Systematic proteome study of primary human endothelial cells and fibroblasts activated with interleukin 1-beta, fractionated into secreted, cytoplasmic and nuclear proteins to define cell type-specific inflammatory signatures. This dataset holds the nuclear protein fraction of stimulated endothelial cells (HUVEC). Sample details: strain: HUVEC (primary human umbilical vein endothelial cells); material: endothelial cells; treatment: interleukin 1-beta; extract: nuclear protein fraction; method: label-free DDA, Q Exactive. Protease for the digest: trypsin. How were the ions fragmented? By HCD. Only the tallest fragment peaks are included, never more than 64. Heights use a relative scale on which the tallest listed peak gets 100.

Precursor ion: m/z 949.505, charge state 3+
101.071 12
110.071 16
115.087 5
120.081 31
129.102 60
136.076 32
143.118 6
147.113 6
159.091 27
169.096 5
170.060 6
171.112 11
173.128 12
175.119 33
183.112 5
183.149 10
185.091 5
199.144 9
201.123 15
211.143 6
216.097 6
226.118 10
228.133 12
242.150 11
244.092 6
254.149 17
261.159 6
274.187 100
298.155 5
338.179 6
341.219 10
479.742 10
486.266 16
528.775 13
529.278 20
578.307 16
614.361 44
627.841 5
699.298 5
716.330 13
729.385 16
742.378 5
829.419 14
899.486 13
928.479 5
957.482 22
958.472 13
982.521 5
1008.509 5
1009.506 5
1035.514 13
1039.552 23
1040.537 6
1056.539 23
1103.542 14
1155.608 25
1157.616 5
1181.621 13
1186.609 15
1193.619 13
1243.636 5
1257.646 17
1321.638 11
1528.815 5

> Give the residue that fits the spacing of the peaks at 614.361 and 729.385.
Subtraction gives 115.024, which matches the residue mass of aspartate (D) (115.027).

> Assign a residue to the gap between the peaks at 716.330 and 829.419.
Spacing 113.089 -> leucine or isoleucine (L/I), residue mass 113.084.

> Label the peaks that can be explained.
274.187 is y2; 614.361 is y5; 175.119 is y1; 120.081 is F immonium; 159.091 is W immonium; 1155.608 is b10; 1056.539 is b9; 1039.552 is y10-CH4SO; 957.482 is b8; 1257.646 is y24-H2O++; 729.385 is y6; 486.266 is y4; 578.307 is b10++; 1186.609 is y11-CH4SO; 201.123 is TV internal; 1103.542 is y10; 829.419 is b7; 716.330 is b6; 899.486 is y8; 528.775 is b9++; 228.133 is QV internal; 101.071 is Q immonium; 173.128 is TV-CO internal; 242.150 is IQ internal; 1321.638 is y12; 171.112 is VA internal; 341.219 is IQV internal; 199.144 is VV internal; 216.097 is NE-CO internal; 143.118 is VA-CO internal; 244.092 is NE internal; 982.521 is y9-CH4SO; 183.112 is TV-H2O internal; 298.155 is b2-NH3; 627.841 is b11++; 699.298 is b6-NH3

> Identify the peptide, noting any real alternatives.
KWSANEIQVVVATVAFGM(ox)GIDKPDVR
Reliability: near certain, 99%
Lower-ranked matches: none